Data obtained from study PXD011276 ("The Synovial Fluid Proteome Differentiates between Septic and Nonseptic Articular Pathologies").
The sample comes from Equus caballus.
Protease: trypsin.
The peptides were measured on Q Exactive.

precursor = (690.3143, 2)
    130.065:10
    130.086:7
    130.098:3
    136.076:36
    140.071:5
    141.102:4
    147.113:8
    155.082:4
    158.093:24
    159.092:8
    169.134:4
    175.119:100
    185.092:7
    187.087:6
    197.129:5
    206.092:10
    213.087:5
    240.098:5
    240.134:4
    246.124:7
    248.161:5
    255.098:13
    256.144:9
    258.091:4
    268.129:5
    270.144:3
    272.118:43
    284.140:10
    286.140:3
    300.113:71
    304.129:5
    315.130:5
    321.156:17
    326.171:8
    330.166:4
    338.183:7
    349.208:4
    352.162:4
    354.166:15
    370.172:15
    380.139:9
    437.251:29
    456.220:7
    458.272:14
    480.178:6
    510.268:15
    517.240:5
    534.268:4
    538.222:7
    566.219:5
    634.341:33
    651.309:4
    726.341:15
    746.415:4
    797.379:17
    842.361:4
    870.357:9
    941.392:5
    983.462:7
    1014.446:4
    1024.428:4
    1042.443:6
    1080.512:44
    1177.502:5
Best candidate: C[+39.9949]RPWASEATYR [0.75]
Precursor neutral mass: 1378.614 Da
Peak identities: 175.12 is y1; 338.18 is y2; 510.27 is y4; 726.34 is y6; 797.38 is y7; 983.46 is y8; 1080.51 is y9; 300.11 is b2; 870.36 is b7; 941.39 is b8; 1042.44 is b9; 158.09 is y1-NH3; 321.16 is y2-NH3; 380.14 is b3-NH3; 566.22 is b4-NH3; 1024.43 is b9-H2O; 272.12 is a2; 842.36 is a7; 1014.45 is a9; 256.14 is int. PW-CO; 284.14 is int. PW; 136.08 is imm(Y); 159.09 is imm(W)